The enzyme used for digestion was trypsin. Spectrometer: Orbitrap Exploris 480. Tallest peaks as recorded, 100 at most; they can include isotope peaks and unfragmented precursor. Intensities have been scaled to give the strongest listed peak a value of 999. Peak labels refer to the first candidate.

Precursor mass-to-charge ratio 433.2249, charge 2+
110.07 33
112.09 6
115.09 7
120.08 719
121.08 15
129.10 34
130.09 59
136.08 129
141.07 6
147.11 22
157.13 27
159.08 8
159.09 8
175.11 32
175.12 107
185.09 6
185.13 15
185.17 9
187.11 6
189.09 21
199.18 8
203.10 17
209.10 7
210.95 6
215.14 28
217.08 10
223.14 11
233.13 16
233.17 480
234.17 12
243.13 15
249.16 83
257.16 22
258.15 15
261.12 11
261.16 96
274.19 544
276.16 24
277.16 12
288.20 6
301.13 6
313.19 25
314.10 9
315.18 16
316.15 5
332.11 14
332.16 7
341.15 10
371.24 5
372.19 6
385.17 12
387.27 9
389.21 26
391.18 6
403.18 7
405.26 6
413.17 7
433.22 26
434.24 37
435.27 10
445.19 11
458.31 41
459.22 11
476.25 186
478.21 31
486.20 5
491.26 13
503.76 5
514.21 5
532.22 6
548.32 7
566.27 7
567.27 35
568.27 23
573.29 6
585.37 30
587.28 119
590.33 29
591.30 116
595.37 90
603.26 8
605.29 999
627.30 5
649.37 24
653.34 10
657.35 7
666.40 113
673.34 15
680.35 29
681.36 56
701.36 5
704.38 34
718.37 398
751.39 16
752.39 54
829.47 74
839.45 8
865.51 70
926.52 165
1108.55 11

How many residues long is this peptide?
7 amino acid residues.

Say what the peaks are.
175.12 → y1 +R
274.19 → y2 +V
389.21 → y3 +D
476.25 → y4 +S
605.29 → y5 +E
718.37 → y6 +L
261.16 → b2 +FL
257.16 → y2-NH3
587.28 → y5-H2O
372.19 → b3-H2O
459.22 → b4-H2O
233.17 → a2
189.09 → internal ES-CO
215.14 → internal LE-CO
217.08 → internal ES
243.13 → internal LE
314.10 → internal ESD-H2O
332.11 → internal ESD
445.19 → internal LESD
112.09 → Imm-R-NH3
120.08 → Imm-F
121.08 → Imm-F iso1
234.17 → a2 iso1

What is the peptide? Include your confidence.
1) FLESDVR | confident

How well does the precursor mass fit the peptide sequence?
The calculated value is m/z 433.2243, and the resulting error is +1.3 ppm.

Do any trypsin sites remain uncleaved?
Missed sites: 0.

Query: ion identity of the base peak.
Assignment for m/z 605.29: y5, i.e. the last 5 residues (ESDVR), charge 1+.